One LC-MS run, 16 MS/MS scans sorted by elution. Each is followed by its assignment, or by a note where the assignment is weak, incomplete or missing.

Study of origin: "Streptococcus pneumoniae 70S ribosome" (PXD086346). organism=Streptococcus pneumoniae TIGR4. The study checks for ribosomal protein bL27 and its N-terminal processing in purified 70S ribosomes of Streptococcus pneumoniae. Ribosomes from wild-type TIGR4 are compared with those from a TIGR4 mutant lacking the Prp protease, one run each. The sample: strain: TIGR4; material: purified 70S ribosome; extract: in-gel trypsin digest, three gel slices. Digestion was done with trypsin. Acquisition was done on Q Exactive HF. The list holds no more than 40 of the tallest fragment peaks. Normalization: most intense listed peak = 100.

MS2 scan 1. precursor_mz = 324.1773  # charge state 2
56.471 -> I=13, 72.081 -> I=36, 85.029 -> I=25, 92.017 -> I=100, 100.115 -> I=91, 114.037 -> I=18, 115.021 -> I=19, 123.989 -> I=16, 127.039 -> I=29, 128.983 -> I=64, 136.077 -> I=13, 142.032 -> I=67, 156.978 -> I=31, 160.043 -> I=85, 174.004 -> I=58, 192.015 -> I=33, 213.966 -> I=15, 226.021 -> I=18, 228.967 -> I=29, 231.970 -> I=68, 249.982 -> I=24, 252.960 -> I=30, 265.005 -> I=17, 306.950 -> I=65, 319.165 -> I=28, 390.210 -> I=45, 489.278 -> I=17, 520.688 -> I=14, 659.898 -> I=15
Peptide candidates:
  GTVASGR (0.90)
Peak assignments:
ion	m/z
Imm-V	72.081
y4	390.210
y5	489.278

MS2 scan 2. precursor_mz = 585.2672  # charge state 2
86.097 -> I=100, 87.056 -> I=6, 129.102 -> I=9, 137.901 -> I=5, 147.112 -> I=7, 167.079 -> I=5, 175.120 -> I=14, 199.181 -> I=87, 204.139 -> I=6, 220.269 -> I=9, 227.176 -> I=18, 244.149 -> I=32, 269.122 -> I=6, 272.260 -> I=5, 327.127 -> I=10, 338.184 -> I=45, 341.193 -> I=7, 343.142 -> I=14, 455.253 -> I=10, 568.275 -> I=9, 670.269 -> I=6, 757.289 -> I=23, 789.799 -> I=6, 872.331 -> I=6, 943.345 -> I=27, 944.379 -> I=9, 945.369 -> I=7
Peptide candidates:
  IIADSGC(cam)DYR (0.99)
Peak assignments:
ion	m/z
Imm-L/I	86.097
y1	175.120
a2	199.181
b2	227.176
y5-NH3 2+	327.127
y2	338.184
y5	670.269
y6	757.289
y7	872.331
y8	943.345

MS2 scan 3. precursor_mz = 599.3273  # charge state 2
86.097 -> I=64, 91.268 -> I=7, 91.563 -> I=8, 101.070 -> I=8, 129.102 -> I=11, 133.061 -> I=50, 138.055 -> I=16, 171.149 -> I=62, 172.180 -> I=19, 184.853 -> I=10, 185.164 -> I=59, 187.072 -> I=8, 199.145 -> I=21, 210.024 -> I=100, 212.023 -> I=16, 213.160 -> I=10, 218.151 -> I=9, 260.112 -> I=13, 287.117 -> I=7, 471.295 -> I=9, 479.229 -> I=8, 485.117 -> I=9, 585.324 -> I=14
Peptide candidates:
  VVDGELNGPVAK (0.90)
Peak assignments:
ion	m/z
Imm-L/I	86.097
y1-H2O	129.102
a2	171.149
b2	199.145
y2	218.151
y5	471.295
y6	585.324

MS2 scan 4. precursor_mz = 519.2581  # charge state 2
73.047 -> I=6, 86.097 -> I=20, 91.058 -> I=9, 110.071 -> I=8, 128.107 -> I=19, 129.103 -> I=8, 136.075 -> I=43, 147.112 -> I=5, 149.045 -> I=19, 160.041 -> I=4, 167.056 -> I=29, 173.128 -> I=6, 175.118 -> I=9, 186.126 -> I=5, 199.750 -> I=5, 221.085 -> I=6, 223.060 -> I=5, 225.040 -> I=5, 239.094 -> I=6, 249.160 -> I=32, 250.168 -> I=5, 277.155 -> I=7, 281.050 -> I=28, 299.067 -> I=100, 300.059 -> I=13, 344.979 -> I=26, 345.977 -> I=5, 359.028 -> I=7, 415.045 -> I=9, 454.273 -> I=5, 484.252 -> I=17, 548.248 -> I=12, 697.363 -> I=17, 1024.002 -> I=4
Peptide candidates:
  YINVPM(ox)ER (0.90)
Peak assignments:
ion	m/z
Imm-L/I	86.097
Imm-Y	136.075
y1	175.118
a2	249.160
b2	277.155
y4-CH4SO	484.252
y4	548.248
y6-CH4SO	697.363

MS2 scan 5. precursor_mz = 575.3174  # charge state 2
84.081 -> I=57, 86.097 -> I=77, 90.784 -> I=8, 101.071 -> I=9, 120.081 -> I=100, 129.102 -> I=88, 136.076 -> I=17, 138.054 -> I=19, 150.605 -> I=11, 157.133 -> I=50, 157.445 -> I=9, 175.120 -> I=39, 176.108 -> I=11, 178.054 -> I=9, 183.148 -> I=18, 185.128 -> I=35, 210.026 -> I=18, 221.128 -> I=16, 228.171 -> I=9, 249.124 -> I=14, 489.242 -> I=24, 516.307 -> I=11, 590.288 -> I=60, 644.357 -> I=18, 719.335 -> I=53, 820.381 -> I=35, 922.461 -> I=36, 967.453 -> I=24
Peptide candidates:
  KVYDQLVER (0.90)
Peak assignments:
ion	m/z
Imm-K-NH3	84.081
Imm-L/I	86.097
Imm-Q	101.071
Imm-Y	136.076
y1	175.120
b2	228.171
b4-NH3	489.242
y4	516.307
y7	922.461
Likely co-fragmented peptide: LAFTETGQER, charge 2, m/z 576.29; its peaks: b2 185.128, y5 590.288, y6 719.335, y7 820.381, y8 967.453

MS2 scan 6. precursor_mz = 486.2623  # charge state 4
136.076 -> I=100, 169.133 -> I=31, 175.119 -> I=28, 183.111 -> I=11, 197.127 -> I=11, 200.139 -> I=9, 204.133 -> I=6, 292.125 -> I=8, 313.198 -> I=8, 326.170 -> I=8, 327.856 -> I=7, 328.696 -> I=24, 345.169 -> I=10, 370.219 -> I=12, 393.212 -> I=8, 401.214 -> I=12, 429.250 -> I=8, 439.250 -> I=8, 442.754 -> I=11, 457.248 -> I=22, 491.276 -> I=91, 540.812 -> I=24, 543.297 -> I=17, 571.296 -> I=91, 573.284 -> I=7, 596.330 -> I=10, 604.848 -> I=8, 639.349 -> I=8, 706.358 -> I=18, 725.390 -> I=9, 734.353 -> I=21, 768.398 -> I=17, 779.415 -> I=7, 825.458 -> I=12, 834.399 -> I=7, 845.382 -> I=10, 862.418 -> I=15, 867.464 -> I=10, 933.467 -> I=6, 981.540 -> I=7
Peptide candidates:
  RVGGSNYQVPVEVRPER (0.99)
Peak assignments:
ion	m/z
Imm-Y	136.076
internal VP-CO	169.133
y1	175.119
internal VP	197.127
b3	313.198
internal PVE	326.170
y8 3+	327.856
y5 2+	328.696
b4	370.219
y6 2+	393.212
y3	401.214
y7 2+	442.754
b5	457.248
y8 2+	491.276
y9 2+	540.812
a6	543.297
b6	571.296
y10-NH3 2+	596.330
y10 2+	604.848
y5-NH3	639.349
a7	706.358
b7	734.353
y6-NH3	768.398
b8-NH3	845.382
b8	862.418
y7-NH3	867.464
y8	981.540

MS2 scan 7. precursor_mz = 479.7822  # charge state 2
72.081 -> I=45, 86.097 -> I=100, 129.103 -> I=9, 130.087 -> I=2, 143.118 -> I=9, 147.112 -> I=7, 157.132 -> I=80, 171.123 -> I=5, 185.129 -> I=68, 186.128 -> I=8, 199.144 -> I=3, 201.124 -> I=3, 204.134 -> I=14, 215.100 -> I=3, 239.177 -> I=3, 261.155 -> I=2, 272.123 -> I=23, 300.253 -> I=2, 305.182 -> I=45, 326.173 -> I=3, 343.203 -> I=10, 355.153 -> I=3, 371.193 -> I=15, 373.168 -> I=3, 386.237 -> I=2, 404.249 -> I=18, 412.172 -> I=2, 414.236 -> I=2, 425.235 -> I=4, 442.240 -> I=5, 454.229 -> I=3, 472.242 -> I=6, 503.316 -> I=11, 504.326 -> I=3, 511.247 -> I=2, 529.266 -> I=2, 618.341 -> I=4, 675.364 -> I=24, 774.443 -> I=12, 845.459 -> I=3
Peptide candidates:
  LAVGDVVTGK (0.99)
Peak assignments:
ion	m/z
Imm-V	72.081
Imm-L/I	86.097
y1-H2O	129.103
y1-NH3	130.087
y1	147.112
a2	157.132
b2	185.129
internal VV	199.144
internal VT	201.124
y2	204.134
internal DV	215.100
internal VGD	272.123
y3	305.182
internal VGDV	371.193
y4-H2O	386.237
y4	404.249
y9-H2O 2+	414.236
y5	503.316
y6	618.341
y7	675.364
y8	774.443
y9	845.459

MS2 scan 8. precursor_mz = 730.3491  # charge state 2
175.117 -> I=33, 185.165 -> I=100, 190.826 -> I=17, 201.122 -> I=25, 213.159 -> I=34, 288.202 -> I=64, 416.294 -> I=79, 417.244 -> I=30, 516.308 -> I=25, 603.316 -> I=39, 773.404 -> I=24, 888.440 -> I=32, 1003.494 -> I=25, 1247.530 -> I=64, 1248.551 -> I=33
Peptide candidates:
  VLDEDDQEVELR (0.99)
Peak assignments:
ion	m/z
y1	175.117
a2	185.165
b2	213.159
y2	288.202
y3	417.244
y4	516.308
y6	773.404
y7	888.440
y10	1247.530

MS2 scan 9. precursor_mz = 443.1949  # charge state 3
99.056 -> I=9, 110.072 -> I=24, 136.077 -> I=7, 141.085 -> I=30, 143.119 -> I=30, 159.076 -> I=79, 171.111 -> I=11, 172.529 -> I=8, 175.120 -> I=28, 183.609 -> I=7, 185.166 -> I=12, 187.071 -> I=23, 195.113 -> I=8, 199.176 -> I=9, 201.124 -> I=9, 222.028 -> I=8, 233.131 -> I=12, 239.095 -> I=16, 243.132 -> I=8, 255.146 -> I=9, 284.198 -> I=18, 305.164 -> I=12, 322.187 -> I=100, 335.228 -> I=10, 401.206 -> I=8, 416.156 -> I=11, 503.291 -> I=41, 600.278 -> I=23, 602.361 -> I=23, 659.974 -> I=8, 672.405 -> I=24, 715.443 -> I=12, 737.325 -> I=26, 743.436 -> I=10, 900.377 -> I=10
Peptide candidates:
  DASGPYHYDFR (0.99)
Peak assignments:
ion	m/z
Imm-H	110.072
Imm-Y	136.077
a2	159.076
y1	175.120
b2	187.071
y2-NH3	305.164
y2	322.187
internal HYD	416.156
y4	600.278
y5	737.325

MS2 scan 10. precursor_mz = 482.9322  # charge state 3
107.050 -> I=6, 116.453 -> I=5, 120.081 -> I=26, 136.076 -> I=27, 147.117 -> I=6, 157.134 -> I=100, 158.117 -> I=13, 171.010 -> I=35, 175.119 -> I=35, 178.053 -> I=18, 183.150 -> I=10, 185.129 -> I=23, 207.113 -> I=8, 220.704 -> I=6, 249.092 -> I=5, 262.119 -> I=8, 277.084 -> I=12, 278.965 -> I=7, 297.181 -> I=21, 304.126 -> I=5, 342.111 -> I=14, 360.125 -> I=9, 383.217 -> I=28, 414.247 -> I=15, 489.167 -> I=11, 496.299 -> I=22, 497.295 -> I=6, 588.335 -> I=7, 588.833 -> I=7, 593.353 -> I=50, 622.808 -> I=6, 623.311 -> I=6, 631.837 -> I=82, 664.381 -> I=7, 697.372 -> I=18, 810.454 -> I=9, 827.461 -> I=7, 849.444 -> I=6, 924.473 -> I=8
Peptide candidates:
  AISSFNIGSRPAAR (0.60)
  none of these (0.40)
Peak assignments:
ion	m/z
Imm-F	120.081
a2	157.134
y1	175.119
b2	185.129
internal FN	262.119
y4	414.247
y12-NH3 2+	623.311
y12 2+	631.837
y7-NH3	697.372
y8-NH3	810.454

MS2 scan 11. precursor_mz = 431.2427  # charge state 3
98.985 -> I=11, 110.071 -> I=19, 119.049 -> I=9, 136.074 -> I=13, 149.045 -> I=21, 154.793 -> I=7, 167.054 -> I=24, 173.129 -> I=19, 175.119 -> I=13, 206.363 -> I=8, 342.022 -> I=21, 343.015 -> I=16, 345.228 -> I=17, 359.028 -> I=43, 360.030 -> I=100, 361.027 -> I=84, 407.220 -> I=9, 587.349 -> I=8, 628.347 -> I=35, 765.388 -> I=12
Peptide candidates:
  LSLNVHPADGIR (0.90)
Peak assignments:
ion	m/z
Imm-H	110.071
a2	173.129
y1	175.119
y3	345.228
y6	628.347
y7	765.388

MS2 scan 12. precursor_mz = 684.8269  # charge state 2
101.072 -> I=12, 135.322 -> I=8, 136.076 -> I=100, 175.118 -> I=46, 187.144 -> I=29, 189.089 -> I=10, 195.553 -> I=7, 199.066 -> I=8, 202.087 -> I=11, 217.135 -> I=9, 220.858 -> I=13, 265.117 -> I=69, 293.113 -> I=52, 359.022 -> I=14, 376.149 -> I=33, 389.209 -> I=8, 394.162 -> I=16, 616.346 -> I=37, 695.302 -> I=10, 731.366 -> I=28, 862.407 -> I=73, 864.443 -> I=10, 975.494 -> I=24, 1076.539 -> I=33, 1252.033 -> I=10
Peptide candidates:
  YETIMDQVVDR (0.99)
Peak assignments:
ion	m/z
Imm-Q	101.072
Imm-Y	136.076
y1	175.118
a2	265.117
b2	293.113
b3-H2O	376.149
y3	389.209
b3	394.162
y5	616.346
y6	731.366
y7	862.407
y8	975.494
y9	1076.539

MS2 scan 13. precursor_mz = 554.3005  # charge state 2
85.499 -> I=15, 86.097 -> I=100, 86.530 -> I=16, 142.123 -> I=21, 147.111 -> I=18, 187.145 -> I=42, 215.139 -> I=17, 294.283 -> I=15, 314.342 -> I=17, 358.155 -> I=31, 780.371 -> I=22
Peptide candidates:
  LTLDELFEK (0.90)
Peak assignments:
ion	m/z
Imm-L/I	86.097
y1	147.111
a2	187.145
b2	215.139
y6	780.371

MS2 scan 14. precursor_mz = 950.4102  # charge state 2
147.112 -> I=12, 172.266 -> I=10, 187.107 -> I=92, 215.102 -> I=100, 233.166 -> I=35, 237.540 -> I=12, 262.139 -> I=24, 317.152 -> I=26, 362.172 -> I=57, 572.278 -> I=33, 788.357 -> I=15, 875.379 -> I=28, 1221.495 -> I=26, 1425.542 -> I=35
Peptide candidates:
  DVFIGFDC(cam)ASSEFYDK (0.50)
  DVFLGFDC(cam)ASSEFYDK (0.50)
Peak assignments for the leading candidate:
ion	m/z
y1	147.112
a2	187.107
b2	215.102
y2	262.139
b3	362.172
y4	572.278
y6	788.357
y7	875.379
y10	1221.495
y12	1425.542

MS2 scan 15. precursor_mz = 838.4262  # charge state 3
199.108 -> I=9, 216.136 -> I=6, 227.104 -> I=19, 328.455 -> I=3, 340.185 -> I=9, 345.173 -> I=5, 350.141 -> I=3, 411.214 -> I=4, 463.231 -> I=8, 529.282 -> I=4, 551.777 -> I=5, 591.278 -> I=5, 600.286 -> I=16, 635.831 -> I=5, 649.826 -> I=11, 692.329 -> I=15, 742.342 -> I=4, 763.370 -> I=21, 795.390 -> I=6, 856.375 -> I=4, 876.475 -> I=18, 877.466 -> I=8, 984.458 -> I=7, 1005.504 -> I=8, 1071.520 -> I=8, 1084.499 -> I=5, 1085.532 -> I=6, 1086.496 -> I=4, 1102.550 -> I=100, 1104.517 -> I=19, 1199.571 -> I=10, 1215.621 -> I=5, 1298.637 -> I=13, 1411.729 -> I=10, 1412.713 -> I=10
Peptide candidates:
  SKEIAEHFEQVIPEIATQSSNR (0.99)
Peak assignments:
ion	m/z
b2-NH3	199.108
b2	216.136
internal PE	227.104
internal IPE	340.185
b3	345.173
y4	463.231
y10 2+	551.777
y5	591.278
b10 2+	600.286
b11 2+	649.826
y6	692.329
y7	763.370
b7	795.390
y17-NH3 2+	984.458
y9	1005.504
b9	1071.520
y10-NH3	1085.532
y10	1102.550
b10	1199.571
y11	1215.621
b11	1298.637
b12	1411.729

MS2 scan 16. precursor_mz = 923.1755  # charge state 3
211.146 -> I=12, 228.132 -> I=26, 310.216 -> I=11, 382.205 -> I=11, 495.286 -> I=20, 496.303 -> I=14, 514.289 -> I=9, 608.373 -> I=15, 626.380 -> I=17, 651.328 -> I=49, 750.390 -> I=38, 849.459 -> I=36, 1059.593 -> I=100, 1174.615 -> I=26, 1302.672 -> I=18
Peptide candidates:
  GAVATLLVQQGTLNVQDPIVVGNTFGR (0.90)
Peak assignments:
ion	m/z
b3	228.132
b5-H2O	382.205
b6-H2O	495.286
b7-H2O	608.373
b7	626.380
y6	651.328
y7	750.390
y8	849.459
y10	1059.593
y11	1174.615
y12	1302.672